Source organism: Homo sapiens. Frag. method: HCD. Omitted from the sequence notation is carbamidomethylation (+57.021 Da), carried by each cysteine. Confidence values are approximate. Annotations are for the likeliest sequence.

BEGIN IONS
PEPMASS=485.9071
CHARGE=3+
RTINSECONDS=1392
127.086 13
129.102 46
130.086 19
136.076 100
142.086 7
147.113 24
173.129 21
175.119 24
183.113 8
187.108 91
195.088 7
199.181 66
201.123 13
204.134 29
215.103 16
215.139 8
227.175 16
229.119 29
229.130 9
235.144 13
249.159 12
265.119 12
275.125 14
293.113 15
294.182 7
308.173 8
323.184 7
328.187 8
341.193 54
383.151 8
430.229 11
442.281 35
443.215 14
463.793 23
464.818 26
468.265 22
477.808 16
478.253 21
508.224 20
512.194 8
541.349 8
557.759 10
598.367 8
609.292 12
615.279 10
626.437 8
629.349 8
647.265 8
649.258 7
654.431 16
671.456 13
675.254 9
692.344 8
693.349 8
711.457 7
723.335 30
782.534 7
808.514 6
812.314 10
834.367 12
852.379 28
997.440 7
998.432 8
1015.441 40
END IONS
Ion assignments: 147.113 [y1 +K], 204.134 [y2 +G], 341.193 [y3 +H], 478.253 [y4 +H], 609.292 [y5 +M], 723.335 [y6 +N], 852.379 [y7 +E], 1015.441 [y8 +Y], 508.224 [y8^2], 557.759 [y9^2 +V], 227.175 [b2 +IL], 129.102 [y1-18], 130.086 [y1-17], 187.108 [y2-17], 323.184 [y3-18], 834.367 [y7-18], 199.181 [a2], 195.088 [internal HG], 201.123 [internal LD-28], 215.103 [internal DV], 229.119 [internal LD], 265.119 [internal YE-28], 275.125 [internal HH], 293.113 [internal YE], 328.187 [internal LDV], 383.151 [internal NMH], 512.194 [internal ENMH], 136.076 [Imm-Y]
Best candidate: ILDVYENMHHGK
Conf.: 99%
Runners-up: none
Modified residues: none
Chemical formula: C64H98N18O19S
Backbone bonds with an ion: 10 of 11
Protein match: MAP kinase-activated protein kinase 3 (MAPKAPK3, Q16644)
Protein positions: 100-111
Species: Homo sapiens
Measured neutral mass: 1454.699 Da